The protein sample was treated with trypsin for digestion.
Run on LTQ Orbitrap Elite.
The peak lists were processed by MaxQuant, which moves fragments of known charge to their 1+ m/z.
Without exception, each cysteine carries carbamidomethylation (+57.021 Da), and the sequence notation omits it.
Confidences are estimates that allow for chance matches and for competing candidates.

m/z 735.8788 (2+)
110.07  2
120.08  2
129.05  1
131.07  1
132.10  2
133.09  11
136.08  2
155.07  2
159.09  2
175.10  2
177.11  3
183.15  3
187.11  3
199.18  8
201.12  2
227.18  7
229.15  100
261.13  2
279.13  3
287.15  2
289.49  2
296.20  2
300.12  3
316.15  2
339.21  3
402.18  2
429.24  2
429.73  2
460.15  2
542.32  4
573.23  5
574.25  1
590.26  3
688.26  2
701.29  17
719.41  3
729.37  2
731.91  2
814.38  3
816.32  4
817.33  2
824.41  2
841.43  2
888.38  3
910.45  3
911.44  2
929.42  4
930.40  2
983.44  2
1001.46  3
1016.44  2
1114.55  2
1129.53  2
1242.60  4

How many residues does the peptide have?
13 residues long.

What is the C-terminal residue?
L/I, leucine or isoleucine.

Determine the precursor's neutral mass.
Neutral mass = 2 × (m/z − 1.00728) = 1469.743 Da.

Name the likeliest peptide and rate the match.
1. IISLDPSDCLQPL	99%

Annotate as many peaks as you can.
132.10 y(1) | 229.15 y(2) | 929.42 y(8) | 227.18 b(2) | 542.32 b(5) | 841.43 b(8) | 1001.46 b(9) | 1114.55 b(10) | 1242.60 b(11) | 339.21 y(3)-H2O | 814.38 y(7)-H2O | 911.44 y(8)-H2O | 296.20 b(3)-H2O | 983.44 b(9)-H2O | 199.18 a(2) | 201.12 internal IS | 300.12 internal DPS | 316.15 internal SLD | 429.24 internal ISLD | 460.15 internal PSDC | 573.23 internal PSDCL | 701.29 internal PSDCLQ

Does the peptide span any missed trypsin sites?
None present.